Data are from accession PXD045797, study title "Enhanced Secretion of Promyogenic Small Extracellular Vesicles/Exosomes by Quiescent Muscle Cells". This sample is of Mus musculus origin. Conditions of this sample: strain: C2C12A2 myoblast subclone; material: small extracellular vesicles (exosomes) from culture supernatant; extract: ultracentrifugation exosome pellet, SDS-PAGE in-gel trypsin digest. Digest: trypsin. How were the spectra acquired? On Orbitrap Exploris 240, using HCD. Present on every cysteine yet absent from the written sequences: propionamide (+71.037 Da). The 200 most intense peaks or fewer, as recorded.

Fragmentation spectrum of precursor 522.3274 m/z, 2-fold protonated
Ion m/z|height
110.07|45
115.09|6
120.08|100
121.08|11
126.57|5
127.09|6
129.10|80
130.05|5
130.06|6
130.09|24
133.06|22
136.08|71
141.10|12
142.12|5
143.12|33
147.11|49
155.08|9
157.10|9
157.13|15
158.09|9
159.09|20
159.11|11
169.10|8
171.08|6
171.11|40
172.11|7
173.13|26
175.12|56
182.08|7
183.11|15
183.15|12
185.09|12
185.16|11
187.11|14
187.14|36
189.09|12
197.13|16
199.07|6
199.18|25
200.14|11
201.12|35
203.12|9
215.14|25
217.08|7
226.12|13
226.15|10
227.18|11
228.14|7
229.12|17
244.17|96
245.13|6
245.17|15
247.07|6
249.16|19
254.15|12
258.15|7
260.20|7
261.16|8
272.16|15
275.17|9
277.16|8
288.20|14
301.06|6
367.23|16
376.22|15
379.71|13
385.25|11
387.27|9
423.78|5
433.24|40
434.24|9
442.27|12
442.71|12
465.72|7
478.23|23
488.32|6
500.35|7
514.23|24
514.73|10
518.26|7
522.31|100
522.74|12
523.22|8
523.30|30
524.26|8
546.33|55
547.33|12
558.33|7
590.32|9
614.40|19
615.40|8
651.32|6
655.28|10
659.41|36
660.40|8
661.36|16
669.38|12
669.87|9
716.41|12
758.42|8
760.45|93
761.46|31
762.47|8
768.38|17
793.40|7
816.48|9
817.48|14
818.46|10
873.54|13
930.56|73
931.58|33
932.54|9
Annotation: 129.10: y(1)-H2O | 130.09: y(1)-NH3 | 143.12: a(2) | 147.11: y(1) | 171.11: b(2) | 172.11: b(2) isotope | 200.14: y(2)-H2O | 201.12: y(2)-NH3 | 258.15: y(3)-NH3 | 275.17: y(3) | 367.23: b(4)-H2O | 376.22: y(4) | 385.25: b(4) | 433.24: y(5) | 434.24: y(5) isotope | 546.33: y(6) | 547.33: y(6) isotope | 659.41: y(7) | 760.45: y(8) | 761.46: y(8) isotope | 873.54: y(9) | 930.56: y(10)
Peptide: IGITILGTGAK (prob. 0.99)
Mods: none
Monoisotopic mass: 1042.6386 Da
Explained intensity: 32%
Taxon: Mus musculus
Measured neutral mass: 1042.640 Da